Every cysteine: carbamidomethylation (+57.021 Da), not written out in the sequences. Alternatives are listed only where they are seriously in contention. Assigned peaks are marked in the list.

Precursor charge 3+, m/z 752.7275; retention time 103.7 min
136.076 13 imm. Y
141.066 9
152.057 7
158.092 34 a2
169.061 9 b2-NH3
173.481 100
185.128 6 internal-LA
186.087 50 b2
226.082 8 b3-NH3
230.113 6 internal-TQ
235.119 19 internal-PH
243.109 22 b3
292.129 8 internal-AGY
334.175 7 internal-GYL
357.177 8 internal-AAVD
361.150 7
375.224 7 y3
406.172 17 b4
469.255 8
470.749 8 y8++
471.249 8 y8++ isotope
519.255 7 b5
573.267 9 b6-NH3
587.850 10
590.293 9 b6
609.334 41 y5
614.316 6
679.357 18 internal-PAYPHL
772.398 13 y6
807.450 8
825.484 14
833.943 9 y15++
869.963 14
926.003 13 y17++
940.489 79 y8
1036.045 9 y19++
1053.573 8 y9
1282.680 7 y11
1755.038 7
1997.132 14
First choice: NAGYLAAVDVTQLPAYPHLKD (prob. 0.99)
Elemental formula: C103H158N26O31 | Calculated monoisotopic mass: 2255.1586 Da | Error: +0.9 ppm | Intensity explained: 69% | Backbone bonds with an ion: 11 of 20 | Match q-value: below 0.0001 | Protein: Uncharacterized protein (CHLRE_05g236150v5, A8J8D4) | Location: 213-233 | Precursor neutral mass: 2255.161 Da | Residues the ladder does not order: N1-A2, A7-V10, T11-Q12, P14-A15, P17-H18, L19-D21

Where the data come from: The origin of the sample is Chlamydomonas reinhardtii. Recorded for this sample: material: soluble secretome of mating gametes; extract: SDS-PAGE gel slice, tryptic digest. Enzyme: trypsin. The peptide ions were fragmented by HCD; the mass spectrometer was Orbitrap Fusion.